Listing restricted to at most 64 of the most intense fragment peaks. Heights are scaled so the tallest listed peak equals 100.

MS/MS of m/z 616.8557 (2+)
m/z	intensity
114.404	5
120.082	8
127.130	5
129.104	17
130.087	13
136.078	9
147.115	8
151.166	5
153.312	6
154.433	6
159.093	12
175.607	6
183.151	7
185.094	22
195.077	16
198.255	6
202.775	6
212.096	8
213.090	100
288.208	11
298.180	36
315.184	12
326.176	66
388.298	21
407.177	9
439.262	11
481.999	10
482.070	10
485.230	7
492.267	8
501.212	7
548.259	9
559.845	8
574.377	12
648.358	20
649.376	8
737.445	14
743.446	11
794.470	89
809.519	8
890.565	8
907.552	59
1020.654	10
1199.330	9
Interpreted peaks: 129.10 y1-H2O; 130.09 y1-NH3; 136.08 Imm-Y; 147.12 y1; 159.09 Imm-W; 185.09 a2; 195.08 b2-H2O; 213.09 b2; 298.18 a3; 315.18 internal WK; 326.18 b3; 388.30 y3; 407.18 internal GYW; 439.26 b4; 574.38 y4; 737.45 y5; 794.47 y6; 907.55 y7
ID: (+27.99)-SPILGYWKIK
Confidence in the match: 65%
Next best: S(+27.99)PILGYWKIK - 20%
From protein: Glutathione S-transferase class-mu 26 kDa isozyme (P08515)
Residues: 2-11
Taxon: Schistosoma japonicum
Precursor neutral mass: 1231.697 Da

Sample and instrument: Organism of origin: Rattus norvegicus. E18 rat brain lysate (Triton X-100) incubated with GST-fusion protein on beads, eluted in Laemmli buffer, stacking-gel band, DTT/iodoacetic acid, trypsin; C18 nanoLC 2 h gradient, Orbitrap Fusion, HCD data-dependent top speed. Protein digestion was performed with trypsin. For these measurements the instrument was Orbitrap Fusion.